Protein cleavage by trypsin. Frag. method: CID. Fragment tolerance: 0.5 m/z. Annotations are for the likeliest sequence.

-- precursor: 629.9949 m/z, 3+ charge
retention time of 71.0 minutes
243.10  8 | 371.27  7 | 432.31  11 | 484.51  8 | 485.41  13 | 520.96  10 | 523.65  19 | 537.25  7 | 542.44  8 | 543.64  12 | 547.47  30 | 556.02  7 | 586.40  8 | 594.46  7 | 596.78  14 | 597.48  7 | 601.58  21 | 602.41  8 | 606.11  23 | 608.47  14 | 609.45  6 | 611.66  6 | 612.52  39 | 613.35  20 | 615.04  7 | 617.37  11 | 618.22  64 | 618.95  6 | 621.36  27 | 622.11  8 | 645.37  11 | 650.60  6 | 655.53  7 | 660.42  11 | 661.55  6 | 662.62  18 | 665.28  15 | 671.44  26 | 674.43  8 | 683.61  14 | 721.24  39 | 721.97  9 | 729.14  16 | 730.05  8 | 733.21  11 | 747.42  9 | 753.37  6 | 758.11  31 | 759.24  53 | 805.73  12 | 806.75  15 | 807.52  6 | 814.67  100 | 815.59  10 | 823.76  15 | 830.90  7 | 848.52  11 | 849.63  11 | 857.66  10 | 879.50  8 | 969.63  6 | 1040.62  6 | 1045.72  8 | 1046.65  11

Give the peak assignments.
432.31 = y4, 547.47 = y5 +D, 660.42 = y6 +I, 747.42 = y7 +S, 848.52 = y8 +T, 617.37 = y12^2, 823.76 = y16^2, 243.10 = b2 +IE, 542.44 = b5 +LGE, 655.53 = b6 +I, 969.63 = b9 +ENA, 485.41 = b9^2, 1040.62 = b10 +A, 520.96 = b10^2, 615.04 = b12^2 +TS, 671.44 = b13^2 +I, 729.14 = b14^2 +D, 857.66 = b17^2 +GVT, 608.47 = y12-H2O^2, 661.55 = y6 isotope

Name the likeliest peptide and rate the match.
IELGEIENAATSIDGVTR
Reliability: very high, 99%
Runners-up: n/a

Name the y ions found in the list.
y4, y5, y6, y7, y8, y12 and y16.